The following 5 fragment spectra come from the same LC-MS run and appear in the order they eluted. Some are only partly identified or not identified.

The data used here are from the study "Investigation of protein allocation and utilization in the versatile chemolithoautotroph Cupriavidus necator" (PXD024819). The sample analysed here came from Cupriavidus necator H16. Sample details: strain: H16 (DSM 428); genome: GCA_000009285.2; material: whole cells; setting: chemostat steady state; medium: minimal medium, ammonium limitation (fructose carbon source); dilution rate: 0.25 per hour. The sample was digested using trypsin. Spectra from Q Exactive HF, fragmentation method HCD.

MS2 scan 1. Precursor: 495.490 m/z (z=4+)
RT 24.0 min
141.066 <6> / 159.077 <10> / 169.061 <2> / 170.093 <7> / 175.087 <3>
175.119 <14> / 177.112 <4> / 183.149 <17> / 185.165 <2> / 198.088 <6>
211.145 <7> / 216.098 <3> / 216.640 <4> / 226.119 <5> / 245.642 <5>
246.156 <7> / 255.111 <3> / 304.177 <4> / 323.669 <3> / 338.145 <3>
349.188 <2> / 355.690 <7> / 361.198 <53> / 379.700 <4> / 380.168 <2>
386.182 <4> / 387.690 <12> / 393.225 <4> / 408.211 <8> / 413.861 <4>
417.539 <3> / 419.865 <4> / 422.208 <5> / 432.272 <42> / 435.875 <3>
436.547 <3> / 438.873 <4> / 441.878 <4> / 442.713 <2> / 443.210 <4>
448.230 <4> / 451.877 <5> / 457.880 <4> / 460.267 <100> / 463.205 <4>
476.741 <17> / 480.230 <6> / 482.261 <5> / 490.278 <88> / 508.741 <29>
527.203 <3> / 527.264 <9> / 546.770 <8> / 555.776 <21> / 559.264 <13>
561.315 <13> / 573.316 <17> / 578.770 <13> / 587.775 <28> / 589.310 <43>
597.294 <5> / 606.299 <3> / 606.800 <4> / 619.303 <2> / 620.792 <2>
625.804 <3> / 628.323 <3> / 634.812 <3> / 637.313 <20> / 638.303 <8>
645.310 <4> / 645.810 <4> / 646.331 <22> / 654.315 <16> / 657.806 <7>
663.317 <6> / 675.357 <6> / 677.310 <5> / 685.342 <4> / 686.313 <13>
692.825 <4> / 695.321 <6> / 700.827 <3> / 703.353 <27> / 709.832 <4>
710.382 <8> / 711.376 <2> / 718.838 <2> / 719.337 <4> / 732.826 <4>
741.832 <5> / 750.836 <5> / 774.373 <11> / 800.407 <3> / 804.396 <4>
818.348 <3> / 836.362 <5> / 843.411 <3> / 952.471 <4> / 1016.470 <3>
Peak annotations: no assignments
Top candidate: no peptide assigned
Part of the spectrum fits: RFGVEGGTGTGGQHM[+15.9949]PFAR, 4+, precursor 495.24. Ions: y1 175.119, y2 246.156, b2 304.177, b3 361.198, y3 393.225, b4 460.267, y4 490.278, b5 589.310, y5 637.313, b6 646.331, b7 703.353, y6 774.373, b8 804.396, y9 1016.470

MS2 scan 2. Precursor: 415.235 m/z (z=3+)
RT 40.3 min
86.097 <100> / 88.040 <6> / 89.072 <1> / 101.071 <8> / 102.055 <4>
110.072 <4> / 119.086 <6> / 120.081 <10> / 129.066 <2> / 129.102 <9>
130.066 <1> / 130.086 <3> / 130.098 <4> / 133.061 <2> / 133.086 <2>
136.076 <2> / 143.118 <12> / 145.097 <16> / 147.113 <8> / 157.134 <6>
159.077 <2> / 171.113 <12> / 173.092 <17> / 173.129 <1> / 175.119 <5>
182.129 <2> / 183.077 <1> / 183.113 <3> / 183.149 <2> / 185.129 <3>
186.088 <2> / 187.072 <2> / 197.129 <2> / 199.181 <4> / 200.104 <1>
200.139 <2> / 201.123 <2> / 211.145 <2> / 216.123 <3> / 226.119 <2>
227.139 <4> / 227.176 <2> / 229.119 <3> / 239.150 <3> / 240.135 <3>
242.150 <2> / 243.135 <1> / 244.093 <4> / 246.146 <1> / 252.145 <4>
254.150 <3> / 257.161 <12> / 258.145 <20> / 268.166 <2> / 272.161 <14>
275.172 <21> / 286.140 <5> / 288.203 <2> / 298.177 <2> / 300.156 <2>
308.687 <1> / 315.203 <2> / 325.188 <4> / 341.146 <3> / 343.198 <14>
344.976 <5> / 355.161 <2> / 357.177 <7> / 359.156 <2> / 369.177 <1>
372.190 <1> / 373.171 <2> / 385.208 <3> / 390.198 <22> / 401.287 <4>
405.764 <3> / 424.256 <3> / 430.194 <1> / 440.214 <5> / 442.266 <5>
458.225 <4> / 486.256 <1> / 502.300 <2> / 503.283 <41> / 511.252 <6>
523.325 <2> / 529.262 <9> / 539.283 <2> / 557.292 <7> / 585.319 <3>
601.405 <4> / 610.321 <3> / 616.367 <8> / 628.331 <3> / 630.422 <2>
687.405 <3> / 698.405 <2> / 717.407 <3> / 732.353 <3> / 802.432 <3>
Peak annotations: no assignments
Top candidate: no reliable match

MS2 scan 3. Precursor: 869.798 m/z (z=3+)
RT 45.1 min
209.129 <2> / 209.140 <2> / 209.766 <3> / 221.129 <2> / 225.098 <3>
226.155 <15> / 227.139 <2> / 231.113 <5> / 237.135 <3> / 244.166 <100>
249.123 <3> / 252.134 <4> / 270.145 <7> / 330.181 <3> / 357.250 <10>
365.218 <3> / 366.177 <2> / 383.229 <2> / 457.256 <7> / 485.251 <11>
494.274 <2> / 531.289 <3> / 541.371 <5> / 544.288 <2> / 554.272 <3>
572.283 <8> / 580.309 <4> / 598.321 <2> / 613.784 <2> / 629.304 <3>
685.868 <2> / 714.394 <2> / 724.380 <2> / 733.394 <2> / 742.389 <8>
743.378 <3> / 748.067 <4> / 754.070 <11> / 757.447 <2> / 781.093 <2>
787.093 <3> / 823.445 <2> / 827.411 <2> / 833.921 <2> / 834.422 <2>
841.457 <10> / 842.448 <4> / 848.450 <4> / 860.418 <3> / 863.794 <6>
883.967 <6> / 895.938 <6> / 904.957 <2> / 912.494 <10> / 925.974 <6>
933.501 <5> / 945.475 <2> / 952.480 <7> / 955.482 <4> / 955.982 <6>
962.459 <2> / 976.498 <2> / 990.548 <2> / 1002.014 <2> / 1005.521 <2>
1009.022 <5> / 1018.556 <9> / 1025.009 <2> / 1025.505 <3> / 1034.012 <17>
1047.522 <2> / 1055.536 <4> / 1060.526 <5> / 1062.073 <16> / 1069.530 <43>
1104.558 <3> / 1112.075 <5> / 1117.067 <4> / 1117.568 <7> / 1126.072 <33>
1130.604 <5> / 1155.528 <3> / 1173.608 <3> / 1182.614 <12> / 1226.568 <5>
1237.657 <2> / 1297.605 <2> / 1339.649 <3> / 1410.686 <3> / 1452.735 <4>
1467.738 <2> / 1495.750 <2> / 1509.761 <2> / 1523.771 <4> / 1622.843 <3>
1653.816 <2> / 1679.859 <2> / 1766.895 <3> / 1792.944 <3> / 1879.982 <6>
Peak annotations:
m/z 244.166: y2
m/z 1069.530: b20++
m/z 1126.072: b21++
m/z 1034.012: b19++
m/z 1062.073: y20++
m/z 226.155: y2-H2O
m/z 1182.614: b22++
m/z 485.251: b4
m/z 754.070: y21+++
m/z 912.494: b9
m/z 841.457: b8
m/z 357.250: y3
m/z 1018.556: y19++
m/z 572.283: b5
m/z 742.389: b7
m/z 457.256: a4
m/z 1117.568: b21-NH3++
m/z 925.974: b17++
m/z 883.967: y16++
m/z 863.794: precursor-H2O+++
m/z 231.113: b2-H2O
m/z 933.501: y17++
m/z 1060.526: b20-H2O++
m/z 1130.604: y21++
m/z 541.371: y5
m/z 1117.067: b21-H2O++
m/z 848.450: y15++
m/z 225.098: int HS
m/z 249.123: b2
m/z 1025.505: b19-NH3++
m/z 237.135: int VH
m/z 787.093: y22+++
m/z 629.304: b6
m/z 743.378: y13++
m/z 330.181: b3-H2O
m/z 1173.608: b22-H2O++
m/z 554.272: b5-H2O
m/z 1467.738: y13-H2O
m/z 714.394: a7
m/z 685.868: y12++
m/z 209.140: int VH-CO
m/z 1237.657: b12
m/z 757.447: y7
m/z 976.498: b18++
m/z 724.380: b7-H2O
m/z 1025.009: b19-H2O++
m/z 544.288: a5
m/z 227.139: y2-NH3
m/z 823.445: b8-H2O
m/z 221.129: a2
Top candidate: FTVHSGLVAPLDRENVDTDAIIPK [firm]
Protein match: 3-isopropylmalate dehydratase small subunit (leuD, Q0K8G9)
Organism: Cupriavidus necator

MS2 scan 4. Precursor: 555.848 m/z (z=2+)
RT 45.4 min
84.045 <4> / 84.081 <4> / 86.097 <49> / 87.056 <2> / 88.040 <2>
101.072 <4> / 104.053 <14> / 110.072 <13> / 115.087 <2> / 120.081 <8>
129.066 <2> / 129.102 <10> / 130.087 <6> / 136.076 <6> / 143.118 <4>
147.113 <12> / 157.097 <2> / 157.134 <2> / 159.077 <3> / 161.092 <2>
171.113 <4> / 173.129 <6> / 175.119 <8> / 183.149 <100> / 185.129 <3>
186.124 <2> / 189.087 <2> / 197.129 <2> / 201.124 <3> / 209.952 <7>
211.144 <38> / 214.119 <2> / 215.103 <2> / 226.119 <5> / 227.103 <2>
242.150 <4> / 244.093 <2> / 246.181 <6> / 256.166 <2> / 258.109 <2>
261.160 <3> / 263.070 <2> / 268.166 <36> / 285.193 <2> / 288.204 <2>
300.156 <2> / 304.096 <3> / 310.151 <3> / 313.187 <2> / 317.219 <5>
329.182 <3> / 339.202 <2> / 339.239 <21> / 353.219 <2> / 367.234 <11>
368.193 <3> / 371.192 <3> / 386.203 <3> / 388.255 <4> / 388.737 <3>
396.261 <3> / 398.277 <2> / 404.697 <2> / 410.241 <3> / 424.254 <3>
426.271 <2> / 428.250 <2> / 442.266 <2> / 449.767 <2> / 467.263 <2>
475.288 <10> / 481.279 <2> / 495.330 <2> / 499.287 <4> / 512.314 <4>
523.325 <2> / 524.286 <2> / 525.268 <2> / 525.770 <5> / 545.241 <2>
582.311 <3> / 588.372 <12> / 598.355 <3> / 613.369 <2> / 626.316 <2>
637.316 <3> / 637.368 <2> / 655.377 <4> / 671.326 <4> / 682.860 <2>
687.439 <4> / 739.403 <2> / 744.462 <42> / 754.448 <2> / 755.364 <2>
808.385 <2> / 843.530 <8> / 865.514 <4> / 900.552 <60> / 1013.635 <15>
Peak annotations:
m/z 183.149: a2
m/z 900.552: y10
m/z 86.097: Imm-L/I
m/z 744.462: y8
m/z 211.144: b2
m/z 268.166: b3
m/z 339.239: a4
m/z 1013.635: y11
m/z 588.372: y6
m/z 147.113: y1
m/z 367.234: b4
m/z 129.102: y1-H2O
m/z 475.288: y5
m/z 843.530: y9
m/z 130.087: y1-NH3
m/z 246.181: y2
m/z 173.129: int LS-CO
m/z 317.219: y3
m/z 388.255: y4
m/z 84.081: Imm-K-NH3
m/z 242.150: int AAV
m/z 687.439: y7
m/z 143.118: int LG-CO
m/z 865.514: b10
m/z 171.113: int LG
m/z 424.254: b5
m/z 329.182: int SAAV
m/z 396.261: a5
m/z 159.077: int SA
m/z 201.124: int LS
m/z 495.330: a6
m/z 523.325: b6
m/z 442.266: y10-NH3++
m/z 313.187: int GVGV
m/z 214.119: int GVG
m/z 157.097: int GV
m/z 256.166: int VGV
Top candidate: PLGVGVLSAAVK [good]
Further peaks fit a co-eluting peptide: MGDAGLVDM[+15.9949]M[+15.9949]LGALHDPFHR, 4+, precursor 554.51. Ions: y1 175.119, b3 304.096, b6 545.241, y5 671.326, y6 808.385

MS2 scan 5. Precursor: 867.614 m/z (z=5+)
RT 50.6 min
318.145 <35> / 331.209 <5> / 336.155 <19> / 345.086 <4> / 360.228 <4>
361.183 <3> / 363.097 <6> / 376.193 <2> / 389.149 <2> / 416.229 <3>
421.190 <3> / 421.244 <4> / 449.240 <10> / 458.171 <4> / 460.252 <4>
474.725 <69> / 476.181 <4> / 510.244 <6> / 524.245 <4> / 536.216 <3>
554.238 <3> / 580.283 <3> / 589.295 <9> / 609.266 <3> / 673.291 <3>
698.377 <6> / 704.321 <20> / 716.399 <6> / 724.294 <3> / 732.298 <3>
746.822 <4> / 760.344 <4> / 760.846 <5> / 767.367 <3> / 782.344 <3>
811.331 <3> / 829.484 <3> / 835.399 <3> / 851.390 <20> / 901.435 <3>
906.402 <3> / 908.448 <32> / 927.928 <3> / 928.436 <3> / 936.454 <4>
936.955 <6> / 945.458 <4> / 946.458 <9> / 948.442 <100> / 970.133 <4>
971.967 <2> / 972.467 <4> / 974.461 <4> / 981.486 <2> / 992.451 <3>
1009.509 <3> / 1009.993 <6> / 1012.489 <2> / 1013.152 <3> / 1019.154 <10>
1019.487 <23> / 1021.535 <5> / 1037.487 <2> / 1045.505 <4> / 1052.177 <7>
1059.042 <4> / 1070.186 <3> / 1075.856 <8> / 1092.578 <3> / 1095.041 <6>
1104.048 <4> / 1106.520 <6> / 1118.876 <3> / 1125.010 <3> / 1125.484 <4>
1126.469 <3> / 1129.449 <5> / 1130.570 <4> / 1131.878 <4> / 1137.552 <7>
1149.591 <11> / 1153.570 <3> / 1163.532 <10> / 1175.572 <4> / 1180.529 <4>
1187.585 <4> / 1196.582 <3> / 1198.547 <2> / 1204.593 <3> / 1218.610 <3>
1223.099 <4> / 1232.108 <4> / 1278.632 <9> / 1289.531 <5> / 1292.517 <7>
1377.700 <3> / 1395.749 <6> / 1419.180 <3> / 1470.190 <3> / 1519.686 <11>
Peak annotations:
m/z 948.442: y8
m/z 474.725: y8++
m/z 318.145: b3-H2O
m/z 1019.487: y9
m/z 851.390: y7
m/z 704.321: y6
m/z 336.155: b3
m/z 1519.686: y15
m/z 1163.532: y11
m/z 449.240: b4
m/z 1019.154: y28+++
m/z 589.295: y5
m/z 946.458: y26+++
m/z 1075.856: y30+++
m/z 1052.177: y29+++
m/z 1137.552: y32+++
m/z 363.097: int C[+57.0215]DS
m/z 510.244: y9++
m/z 1106.520: y10
m/z 760.846: y15++ iso1
m/z 331.209: y3
m/z 460.252: y4
m/z 421.244: a4
m/z 760.344: y15++
m/z 970.133: y27+++
m/z 1180.529: b11
m/z 345.086: int C[+57.0215]DS-H2O
m/z 476.181: int LC[+57.0215]DS
m/z 928.436: y18++ iso1
m/z 1419.180: y26++
m/z 724.294: b6
m/z 1125.010: y21++
m/z 609.266: b5
m/z 536.216: int FLC[+57.0215]D
m/z 927.928: y18++
m/z 906.402: b8-H2O
m/z 811.331: b7
m/z 421.190: int FLC[+57.0215]
m/z 389.149: int LC[+57.0215]D
Top candidate: STFLC[+57.0215]DSLGQAVFAPHIQIHEQPHTPGAMGSAPFDEEGVR [firm]
Protein match: Metalloprotease PmbA (pmbA, Q0K887)
Organism: Cupriavidus necator